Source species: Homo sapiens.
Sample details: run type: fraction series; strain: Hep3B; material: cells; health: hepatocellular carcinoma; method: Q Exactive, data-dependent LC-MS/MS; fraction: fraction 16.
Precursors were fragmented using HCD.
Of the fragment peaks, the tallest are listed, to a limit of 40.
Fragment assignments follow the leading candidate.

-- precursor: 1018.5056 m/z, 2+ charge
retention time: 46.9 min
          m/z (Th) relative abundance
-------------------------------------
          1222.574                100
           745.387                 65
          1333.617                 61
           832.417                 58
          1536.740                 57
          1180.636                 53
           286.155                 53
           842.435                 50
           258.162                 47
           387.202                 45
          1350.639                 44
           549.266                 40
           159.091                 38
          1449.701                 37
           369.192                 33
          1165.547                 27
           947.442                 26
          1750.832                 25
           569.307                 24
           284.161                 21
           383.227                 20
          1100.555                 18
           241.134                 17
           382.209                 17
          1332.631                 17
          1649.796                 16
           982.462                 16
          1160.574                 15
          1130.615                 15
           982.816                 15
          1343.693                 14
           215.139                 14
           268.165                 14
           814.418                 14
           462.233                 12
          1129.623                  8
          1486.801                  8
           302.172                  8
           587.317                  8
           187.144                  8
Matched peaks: y3 +WEK 462.233, y4 +S 549.266, y6 +PV 745.387, y7 +S 832.417, y8 +D 947.442, y10 +FA 1165.547, y11 +G 1222.574, y12 +Q 1350.639, y13 +V 1449.701, y14 +S 1536.740, y15 +L 1649.796, b2 +WV 286.155, b3 +T 387.202, b5 +LS 587.317, y7-H2O 814.418, y12-H2O 1332.631, y12-NH3 1333.617, b3-H2O 369.192, b5-H2O 569.307, a2 258.162, TL-CO internal 187.144, TL internal 215.139, SPV internal 284.161, TLS internal 302.172, immonium W 159.091
Putative peptide: WVTLSVQGFADSPVSWEK (confidence 0.99)
Chemical formula: C95H138N22O28; Calculated mass: 2035.0051 Da; Matched intensity: 74%; Protein: Ribonuclease P protein subunit p40 (RPP40, O75818); Neutral mass: 2034.997 Da; Residues whose order the peaks leave open: W1-V2, F9-A10, P13-V14, W16-K18